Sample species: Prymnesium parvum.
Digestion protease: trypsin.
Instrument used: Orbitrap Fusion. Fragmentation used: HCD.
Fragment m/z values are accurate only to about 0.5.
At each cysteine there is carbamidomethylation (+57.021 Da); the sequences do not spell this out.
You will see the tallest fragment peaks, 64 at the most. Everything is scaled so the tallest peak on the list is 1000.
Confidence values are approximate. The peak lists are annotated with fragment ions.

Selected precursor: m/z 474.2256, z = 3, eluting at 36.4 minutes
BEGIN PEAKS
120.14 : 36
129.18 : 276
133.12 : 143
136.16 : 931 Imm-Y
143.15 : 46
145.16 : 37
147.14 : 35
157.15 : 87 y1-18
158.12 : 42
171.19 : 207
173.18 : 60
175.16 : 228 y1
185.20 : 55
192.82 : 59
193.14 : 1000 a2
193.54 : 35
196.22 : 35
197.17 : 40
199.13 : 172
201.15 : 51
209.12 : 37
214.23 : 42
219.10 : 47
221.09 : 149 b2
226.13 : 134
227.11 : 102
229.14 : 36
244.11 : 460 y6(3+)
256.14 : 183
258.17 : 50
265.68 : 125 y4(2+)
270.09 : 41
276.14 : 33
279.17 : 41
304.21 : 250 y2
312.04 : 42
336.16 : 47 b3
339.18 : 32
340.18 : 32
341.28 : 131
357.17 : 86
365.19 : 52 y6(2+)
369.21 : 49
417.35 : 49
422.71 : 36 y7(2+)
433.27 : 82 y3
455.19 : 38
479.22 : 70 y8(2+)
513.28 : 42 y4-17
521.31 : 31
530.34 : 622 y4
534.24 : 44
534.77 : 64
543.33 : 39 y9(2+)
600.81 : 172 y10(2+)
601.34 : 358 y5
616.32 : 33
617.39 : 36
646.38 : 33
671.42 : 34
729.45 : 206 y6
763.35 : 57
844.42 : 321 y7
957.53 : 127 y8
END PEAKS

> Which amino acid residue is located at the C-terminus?
Arginine, written R.

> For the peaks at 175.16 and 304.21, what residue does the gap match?
A difference of 129.05 is observed; it matches glutamate (E), residue mass 129.04.

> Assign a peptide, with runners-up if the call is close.
GYDQIDKAPEER, probability 0.99

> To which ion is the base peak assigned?
m/z 193.14 represents a2, namely the first 2 residues (GY), charge 1+, minus CO.

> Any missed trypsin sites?
1, located after K7.

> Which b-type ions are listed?
b2 and b3.